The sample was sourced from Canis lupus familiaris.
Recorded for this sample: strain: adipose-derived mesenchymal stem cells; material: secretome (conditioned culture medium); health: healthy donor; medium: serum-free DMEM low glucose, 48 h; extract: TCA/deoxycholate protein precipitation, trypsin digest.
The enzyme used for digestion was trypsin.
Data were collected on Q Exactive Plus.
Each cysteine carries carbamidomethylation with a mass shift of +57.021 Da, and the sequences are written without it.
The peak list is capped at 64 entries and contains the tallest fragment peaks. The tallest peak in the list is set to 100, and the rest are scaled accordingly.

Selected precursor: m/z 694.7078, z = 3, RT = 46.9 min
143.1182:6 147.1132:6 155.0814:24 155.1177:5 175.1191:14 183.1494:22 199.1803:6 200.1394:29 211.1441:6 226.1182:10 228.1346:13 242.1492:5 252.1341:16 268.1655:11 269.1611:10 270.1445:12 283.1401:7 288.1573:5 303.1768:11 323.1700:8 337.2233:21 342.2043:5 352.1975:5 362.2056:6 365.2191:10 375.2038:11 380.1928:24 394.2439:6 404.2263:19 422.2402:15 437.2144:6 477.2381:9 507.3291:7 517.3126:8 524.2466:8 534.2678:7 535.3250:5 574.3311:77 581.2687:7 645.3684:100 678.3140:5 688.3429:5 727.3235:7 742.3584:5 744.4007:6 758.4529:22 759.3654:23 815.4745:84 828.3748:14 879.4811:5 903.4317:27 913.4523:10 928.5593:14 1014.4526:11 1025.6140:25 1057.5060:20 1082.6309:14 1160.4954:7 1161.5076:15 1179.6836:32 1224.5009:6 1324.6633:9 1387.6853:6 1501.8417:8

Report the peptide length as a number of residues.
24 amino acid residues.

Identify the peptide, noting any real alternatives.
GSPGPQGPPGAPGPLGIAGITGAR (0.99)

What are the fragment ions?
y7 (645.3684), y9 (815.4745), y6 (574.3311), y13 (1179.6836), b11 (903.4317), y11 (1025.6140), int(PG) (155.0814), int(PGPQ) (380.1928), int(PL-CO) (183.1494), y8 (758.4529), b13 (1057.5060), y4 (404.2263), int(PGP) (252.1341), int(PGPLG) (422.2402), y12 (1082.6309), y10 (928.5593), y1 (175.1191), y3 (303.1768), int(GPL) (268.1655), int(PQ) (226.1182), int(PGPL) (365.2191), b16 (1324.6633), y5 (517.3126), b6 (524.2466), y17 (1501.8417), int(PPGA) (323.1700), int(PGPQGP) (534.2678), b7 (581.2687), int(GPQ) (283.1401), int(PGPQG) (437.2144), int(PL) (211.1441), b8 (678.3140), int(GIA) (242.1492), int(PGPLGI) (535.3250)

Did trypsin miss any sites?
Count: 0.